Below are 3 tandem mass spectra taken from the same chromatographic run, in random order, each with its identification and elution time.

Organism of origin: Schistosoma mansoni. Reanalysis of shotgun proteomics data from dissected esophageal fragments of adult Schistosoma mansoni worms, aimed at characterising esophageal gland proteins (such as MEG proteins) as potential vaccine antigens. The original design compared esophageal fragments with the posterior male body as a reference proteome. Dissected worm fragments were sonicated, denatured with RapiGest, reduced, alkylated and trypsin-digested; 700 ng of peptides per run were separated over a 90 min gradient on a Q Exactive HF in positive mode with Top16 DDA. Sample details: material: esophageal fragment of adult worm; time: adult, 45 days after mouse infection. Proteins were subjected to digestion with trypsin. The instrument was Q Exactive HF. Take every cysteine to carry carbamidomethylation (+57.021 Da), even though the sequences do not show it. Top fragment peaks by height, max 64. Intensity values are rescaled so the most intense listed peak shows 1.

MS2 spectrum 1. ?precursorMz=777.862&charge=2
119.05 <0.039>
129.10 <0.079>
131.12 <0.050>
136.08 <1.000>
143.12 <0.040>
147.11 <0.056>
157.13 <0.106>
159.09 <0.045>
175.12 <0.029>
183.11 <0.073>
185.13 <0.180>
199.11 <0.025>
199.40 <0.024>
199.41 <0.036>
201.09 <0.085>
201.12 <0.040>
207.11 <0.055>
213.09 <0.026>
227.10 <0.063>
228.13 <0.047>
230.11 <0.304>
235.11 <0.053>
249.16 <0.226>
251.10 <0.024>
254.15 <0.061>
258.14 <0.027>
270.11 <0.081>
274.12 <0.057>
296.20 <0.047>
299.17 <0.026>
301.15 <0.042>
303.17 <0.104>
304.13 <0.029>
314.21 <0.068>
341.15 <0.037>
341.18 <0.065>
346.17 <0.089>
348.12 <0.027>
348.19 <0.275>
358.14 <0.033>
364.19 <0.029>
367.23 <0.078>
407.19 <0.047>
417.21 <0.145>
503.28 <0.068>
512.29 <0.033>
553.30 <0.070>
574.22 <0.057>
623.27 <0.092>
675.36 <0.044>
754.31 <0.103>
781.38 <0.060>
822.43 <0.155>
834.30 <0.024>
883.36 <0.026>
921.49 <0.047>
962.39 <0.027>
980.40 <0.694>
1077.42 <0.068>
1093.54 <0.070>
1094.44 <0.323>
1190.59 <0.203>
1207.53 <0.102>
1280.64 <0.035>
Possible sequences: {"LAYINPEMSEMEK": 0.99}
Explained peaks: 147.11 y1 | 407.19 y3 | 623.27 y5 | 754.31 y6 | 883.36 y7 | 980.40 y8 | 1094.44 y9 | 1207.53 y10 | 185.13 b2 | 348.19 b3 | 129.10 y1-H2O | 258.14 y2-H2O | 962.39 y8-H2O | 1077.42 y9-NH3 | 157.13 a2 | 199.11 internal-PE-CO | 207.11 internal-AY-CO | 227.10 internal-PE | 228.13 internal-IN | 235.11 internal-AY | 341.15 internal-NPE | 348.12 internal-EMS | 358.14 internal-PEM | 574.22 internal-PEMSE | 136.08 imm. Y
tR = 51.8 min

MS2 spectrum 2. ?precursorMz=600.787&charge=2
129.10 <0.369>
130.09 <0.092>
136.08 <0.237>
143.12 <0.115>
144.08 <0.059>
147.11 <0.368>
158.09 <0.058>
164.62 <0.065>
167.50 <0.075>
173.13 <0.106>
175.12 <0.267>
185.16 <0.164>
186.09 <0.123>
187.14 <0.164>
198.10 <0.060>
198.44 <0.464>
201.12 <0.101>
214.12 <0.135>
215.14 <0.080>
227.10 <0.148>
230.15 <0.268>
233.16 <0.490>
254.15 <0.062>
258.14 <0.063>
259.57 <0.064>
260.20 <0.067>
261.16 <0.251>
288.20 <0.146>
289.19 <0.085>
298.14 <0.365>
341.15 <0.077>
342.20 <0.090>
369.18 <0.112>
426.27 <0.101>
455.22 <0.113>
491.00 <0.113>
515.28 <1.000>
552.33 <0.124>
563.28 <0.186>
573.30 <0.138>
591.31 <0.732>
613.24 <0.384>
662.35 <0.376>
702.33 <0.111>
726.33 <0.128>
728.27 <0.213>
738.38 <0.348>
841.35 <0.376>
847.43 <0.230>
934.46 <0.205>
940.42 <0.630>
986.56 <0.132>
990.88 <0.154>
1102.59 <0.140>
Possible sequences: {"FLVLDYCDR": 0.99}
Explained peaks: 175.12 y1 | 613.24 y4 | 728.27 y5 | 841.35 y6 | 940.42 y7 | 261.16 b2 | 158.09 y1-NH3 | 233.16 a2 | 136.08 imm. Y
Likely co-fragmented peptide: KFDSLFQSGQFPEAAK (3+, m/z 600.64): 147.11 y1 | 289.19 y3 | 515.28 y5 | 591.31 b5 | 662.35 y6 | 738.38 b6 | 847.43 y8 | 934.46 y9
tR = 57.7 min

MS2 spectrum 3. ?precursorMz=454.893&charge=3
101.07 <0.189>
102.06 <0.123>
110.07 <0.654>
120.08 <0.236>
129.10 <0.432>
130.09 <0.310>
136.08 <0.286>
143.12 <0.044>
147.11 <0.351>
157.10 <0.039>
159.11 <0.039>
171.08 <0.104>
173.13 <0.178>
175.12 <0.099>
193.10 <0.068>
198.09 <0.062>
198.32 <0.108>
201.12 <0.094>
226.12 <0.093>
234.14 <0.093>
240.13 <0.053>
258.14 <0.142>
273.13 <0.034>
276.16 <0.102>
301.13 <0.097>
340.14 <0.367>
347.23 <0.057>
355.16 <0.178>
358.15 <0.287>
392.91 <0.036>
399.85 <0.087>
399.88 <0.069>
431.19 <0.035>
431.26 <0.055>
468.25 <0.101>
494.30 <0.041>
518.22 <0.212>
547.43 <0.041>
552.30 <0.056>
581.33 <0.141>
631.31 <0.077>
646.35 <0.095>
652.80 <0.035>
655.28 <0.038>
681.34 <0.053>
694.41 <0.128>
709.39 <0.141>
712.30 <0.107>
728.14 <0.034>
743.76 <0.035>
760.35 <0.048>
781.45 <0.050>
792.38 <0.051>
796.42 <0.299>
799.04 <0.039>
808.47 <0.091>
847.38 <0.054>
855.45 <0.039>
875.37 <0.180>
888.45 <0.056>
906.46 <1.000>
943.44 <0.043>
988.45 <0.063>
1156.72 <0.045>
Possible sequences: {"VGYHPQEYIEK": 0.99}
Explained peaks: 147.11 y1 | 276.16 y2 | 552.30 y4 | 681.34 y5 | 906.46 y7 | 157.10 b2 | 130.09 y1-NH3 | 258.14 y2-H2O | 792.38 y6-NH3 | 888.45 y7-H2O | 129.10 a2 | 226.12 internal-PQ | 273.13 internal-YH-CO | 301.13 internal-YH | 355.16 internal-PQE | 358.15 internal-GYH | 518.22 internal-PQEY | 631.31 internal-PQEYI | 760.35 internal-PQEYIE | 101.07 imm. Q | 102.06 imm. E | 110.07 imm. H | 136.08 imm. Y
tR = 34.1 min